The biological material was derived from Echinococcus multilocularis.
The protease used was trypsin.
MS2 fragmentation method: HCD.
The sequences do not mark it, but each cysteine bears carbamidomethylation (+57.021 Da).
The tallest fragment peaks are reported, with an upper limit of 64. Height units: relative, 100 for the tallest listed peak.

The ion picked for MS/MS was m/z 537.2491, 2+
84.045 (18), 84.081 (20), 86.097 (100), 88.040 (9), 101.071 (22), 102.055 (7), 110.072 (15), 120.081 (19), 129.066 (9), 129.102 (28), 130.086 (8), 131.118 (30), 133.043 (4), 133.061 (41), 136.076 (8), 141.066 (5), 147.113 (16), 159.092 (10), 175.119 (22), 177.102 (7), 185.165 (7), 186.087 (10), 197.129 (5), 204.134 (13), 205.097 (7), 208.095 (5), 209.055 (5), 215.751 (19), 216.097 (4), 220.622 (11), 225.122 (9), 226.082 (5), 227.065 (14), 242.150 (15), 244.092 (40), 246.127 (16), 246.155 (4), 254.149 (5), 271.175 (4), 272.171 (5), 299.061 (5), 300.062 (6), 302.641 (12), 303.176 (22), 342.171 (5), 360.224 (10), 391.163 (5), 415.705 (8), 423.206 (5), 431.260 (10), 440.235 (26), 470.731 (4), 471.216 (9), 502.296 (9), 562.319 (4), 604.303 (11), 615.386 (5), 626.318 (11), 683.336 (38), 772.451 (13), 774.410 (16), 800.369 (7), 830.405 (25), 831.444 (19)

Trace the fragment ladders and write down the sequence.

A precursor at m/z 537.2491 with charge 2+ means a neutral mass of 1072.484 Da.

The y ions, taken from the C-terminus, build up from water plus a proton (19.018):
y1 175.119: +156.101 = R
y2 246.155: +71.036 = A
y3 303.176: +57.021 = G
y4 440.235: +137.059 = H
y5 626.318: +186.083 = W
y6 683.336: +57.018 = G
y7 830.405: +147.069 = F
What remains between the final y ion and the whole peptide (MH+)? 243.09 = a gap that fits D + Q, or E + N, or G + W (order open)

The b-ion series, read from the N-terminus, with a start of 1.007 (one proton):
b2 244.092: +243.085 = a gap that fits D + Q, or E + N, or G + W (order open)
b3 391.163: +147.071 = F

These steps get as far as [gap 243.085]FGWHGAR, leaving the gaps open.

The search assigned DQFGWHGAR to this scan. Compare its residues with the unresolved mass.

- DQ: calculated 243.086, observed 243.085
The whole peptide comes to 1072.484 Da, against 1072.484 measured.

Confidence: 99%
Explained peaks: 175.119 y1 +R, 246.155 y2 +A, 303.176 y3 +G, 440.235 y4 +H, 220.622 y4²⁺, 626.318 y5 +W, 683.336 y6 +G, 342.171 y6²⁺, 830.405 y7 +F, 415.705 y7²⁺, 244.092 b2 +DQ, 391.163 b3 +F, 423.206 y4-NH3, 226.082 b2-H2O, 227.065 b2-NH3, 88.040 a1, 216.097 a2, 84.045 Imm-Q-NH3, 101.071 Imm-Q, 110.072 Imm-H, 120.081 Imm-F, 159.092 Imm-W